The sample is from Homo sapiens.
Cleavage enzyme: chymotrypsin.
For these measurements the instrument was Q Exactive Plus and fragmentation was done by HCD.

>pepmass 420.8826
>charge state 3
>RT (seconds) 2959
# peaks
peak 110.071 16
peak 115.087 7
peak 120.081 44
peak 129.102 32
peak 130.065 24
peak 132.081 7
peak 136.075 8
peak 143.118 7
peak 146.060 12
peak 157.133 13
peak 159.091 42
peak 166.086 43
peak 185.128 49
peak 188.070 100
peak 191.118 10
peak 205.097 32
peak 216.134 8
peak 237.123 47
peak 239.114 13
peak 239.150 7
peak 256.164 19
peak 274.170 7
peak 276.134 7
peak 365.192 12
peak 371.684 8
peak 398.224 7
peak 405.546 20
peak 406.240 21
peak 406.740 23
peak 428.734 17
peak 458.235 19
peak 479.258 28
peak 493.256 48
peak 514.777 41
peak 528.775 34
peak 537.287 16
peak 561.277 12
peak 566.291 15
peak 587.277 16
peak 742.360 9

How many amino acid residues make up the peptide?
Peptide length = 10 residues.

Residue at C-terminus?
Tryptophan, symbol W.

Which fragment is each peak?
{"b2-NH3^2": 120.081, "Imm-W": 159.091, "y1": 205.097, "b2-NH3": 239.150, "y2": 276.134, "b7^2": 428.734, "b4": 458.235, "b8^2": 493.256, "b9^2": 528.775, "y4": 561.277, "b5": 587.277}

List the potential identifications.
VRSDELREAW - confident

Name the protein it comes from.
Glucose-6-phosphate 1-dehydrogenase (G6PD, P11413), residues 453 to 462.